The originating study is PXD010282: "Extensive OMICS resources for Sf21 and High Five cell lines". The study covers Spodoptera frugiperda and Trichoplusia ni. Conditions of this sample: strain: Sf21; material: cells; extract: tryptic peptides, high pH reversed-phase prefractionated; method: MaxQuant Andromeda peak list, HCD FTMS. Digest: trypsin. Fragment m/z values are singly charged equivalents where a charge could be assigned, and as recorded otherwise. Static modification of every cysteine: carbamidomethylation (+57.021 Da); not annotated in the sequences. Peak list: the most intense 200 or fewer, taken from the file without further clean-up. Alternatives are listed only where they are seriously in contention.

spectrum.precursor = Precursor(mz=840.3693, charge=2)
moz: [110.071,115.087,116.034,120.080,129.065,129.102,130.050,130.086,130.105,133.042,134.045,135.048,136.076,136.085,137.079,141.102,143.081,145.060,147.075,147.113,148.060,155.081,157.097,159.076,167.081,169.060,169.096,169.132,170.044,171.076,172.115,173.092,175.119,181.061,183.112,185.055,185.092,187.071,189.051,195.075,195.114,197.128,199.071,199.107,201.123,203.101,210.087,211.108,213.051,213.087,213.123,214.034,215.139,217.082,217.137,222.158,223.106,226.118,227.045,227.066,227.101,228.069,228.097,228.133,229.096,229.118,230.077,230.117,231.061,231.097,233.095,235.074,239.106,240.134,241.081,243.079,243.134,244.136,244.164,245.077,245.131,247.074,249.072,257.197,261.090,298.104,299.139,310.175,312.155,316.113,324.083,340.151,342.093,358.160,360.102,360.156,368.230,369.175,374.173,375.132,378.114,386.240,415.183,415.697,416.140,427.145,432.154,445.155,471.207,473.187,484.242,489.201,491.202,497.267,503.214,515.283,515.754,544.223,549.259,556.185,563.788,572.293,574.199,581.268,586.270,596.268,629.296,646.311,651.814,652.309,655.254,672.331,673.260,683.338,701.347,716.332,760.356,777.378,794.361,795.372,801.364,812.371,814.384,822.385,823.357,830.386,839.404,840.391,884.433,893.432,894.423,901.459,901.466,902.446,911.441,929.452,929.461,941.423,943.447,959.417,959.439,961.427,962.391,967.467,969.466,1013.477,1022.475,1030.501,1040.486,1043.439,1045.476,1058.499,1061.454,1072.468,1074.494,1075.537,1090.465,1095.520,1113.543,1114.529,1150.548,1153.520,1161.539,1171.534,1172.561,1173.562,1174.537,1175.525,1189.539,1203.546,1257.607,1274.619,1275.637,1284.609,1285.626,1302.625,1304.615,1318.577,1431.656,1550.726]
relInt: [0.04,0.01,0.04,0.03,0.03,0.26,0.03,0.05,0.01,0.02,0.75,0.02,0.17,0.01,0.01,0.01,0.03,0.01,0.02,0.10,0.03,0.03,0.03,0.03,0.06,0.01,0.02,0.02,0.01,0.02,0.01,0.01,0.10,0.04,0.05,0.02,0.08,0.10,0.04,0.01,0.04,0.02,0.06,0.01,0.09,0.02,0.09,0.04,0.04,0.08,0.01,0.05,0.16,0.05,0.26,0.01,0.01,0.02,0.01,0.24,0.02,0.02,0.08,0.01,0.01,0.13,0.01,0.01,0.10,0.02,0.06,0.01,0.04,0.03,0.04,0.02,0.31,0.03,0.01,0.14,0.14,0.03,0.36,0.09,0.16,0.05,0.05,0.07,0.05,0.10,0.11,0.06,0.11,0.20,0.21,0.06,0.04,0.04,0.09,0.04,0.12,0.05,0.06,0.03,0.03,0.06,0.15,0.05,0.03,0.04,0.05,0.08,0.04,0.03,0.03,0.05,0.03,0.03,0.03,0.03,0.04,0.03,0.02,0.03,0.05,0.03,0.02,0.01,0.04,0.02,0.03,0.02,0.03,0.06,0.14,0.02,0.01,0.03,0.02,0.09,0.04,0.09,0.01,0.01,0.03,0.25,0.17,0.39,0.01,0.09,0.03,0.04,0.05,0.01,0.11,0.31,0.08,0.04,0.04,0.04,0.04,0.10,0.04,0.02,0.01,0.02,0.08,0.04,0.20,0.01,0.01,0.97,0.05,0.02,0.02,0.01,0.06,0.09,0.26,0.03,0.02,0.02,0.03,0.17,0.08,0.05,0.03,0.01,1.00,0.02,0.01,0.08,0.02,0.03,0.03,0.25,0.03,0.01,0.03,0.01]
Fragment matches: y1 = 134.045, y2 = 249.072, y3 = 378.114, y4 = 491.202, b2 = 257.197, b3 = 386.240, b4 = 515.283, b6 = 701.347, b7 = 830.386, b7^2 = 415.697, b8 = 929.461, b9 = 1058.499, b10 = 1189.539, b11 = 1302.625, b11^2 = 651.814, b12 = 1431.656, b12^2 = 716.332, y1-18 = 116.034, y2-18 = 231.061, y3-18 = 360.102, y4-18 = 473.187, b3-18 = 368.230, b4-18 = 497.267, b6-18 = 683.338, b7-18 = 812.371, b8-18 = 911.441, b9-18 = 1040.486, b10-18 = 1171.534, b10-18^2 = 586.270, b11-18 = 1284.609, a8 = 901.459, a9 = 1030.501, a10 = 1161.539, internal EG-28 = 159.076, internal EG-18 = 169.060, internal EG = 187.071, internal EV-28 = 201.123, internal EV-18 = 211.108, internal IE-28 = 215.139, internal ED-28 = 217.082, internal MI-28 = 217.137, internal ED-18 = 227.066, internal EV = 229.118, internal EM-28 = 233.095, internal EM-18 = 243.079, internal IE = 243.134, internal ED = 245.077, internal MI = 245.131, internal EM = 261.090, internal EEG-18 = 298.104, internal EEG = 316.113, internal EEV-18 = 340.151, internal EEV = 358.160, internal VEM = 360.156, internal EMI = 374.173, internal GEEV = 415.183, internal EEGE = 445.155, internal EVEM = 489.201, internal EMIE = 503.214, y1+i = 135.048, internal ED-18+i = 228.069, internal IE+i = 244.136
Interpretation: KKEEGEEVEMIEDD
ID confidence: 99%
PTMs: none | Molecular formula: C68H110N16O31S | Mass error: -0.2 ppm | Matched intensity: 58% | Order not fixed by the main ion series: G5-E6